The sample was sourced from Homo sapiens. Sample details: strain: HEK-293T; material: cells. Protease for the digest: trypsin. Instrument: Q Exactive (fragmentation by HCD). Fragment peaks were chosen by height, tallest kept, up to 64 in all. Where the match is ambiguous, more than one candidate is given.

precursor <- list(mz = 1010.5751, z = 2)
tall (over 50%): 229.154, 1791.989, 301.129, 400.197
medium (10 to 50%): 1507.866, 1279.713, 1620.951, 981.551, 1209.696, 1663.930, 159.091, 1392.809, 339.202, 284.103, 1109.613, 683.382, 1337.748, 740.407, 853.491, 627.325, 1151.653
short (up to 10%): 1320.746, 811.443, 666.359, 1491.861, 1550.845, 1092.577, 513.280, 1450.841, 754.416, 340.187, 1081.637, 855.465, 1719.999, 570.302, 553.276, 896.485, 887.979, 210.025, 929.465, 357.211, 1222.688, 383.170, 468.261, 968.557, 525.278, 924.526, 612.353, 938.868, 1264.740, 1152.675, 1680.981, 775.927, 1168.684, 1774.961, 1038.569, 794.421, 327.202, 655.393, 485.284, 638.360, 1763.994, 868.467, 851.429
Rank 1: WNVLGLQGALLTHFLQPI (0.99)
Modifications: none | Elemental formula: C97H150N24O23 | Calculated mass: 2019.1306 Da | Precursor error: +2.5 ppm | Precursor neutral mass: 2019.136 Da | Stretches of unproven order: W1-N2, H13-F14, P17-I18
Peak annotations: 159.091 -> immonium W; 229.154 -> y2; 284.103 -> b2-NH3; 301.129 -> b2; 327.202 -> internal NVL; 339.202 -> y3-H2O; 340.187 -> y3-NH3; 357.211 -> y3; 383.170 -> b3-NH3; 400.197 -> b3; 485.284 -> a4; 513.280 -> b4; 553.276 -> b5-NH3; 570.302 -> b5; 655.393 -> a6; 666.359 -> b6-NH3; 683.382 -> b6; 754.416 -> y6; 775.927 -> b14^2+; 794.421 -> b7-NH3; 811.443 -> b7; 855.465 -> y7; 868.467 -> b8; 887.979 -> b16-NH3^2+; 968.557 -> y8; 1081.637 -> y9; 1152.675 -> y10; 1209.696 -> y11; 1337.748 -> y12; 1450.841 -> y13; 1507.866 -> y14; 1550.845 -> b14; 1620.951 -> y15; 1663.930 -> b15; 1719.999 -> y16; 1763.994 -> a16; 1774.961 -> b16-NH3; 1791.989 -> b16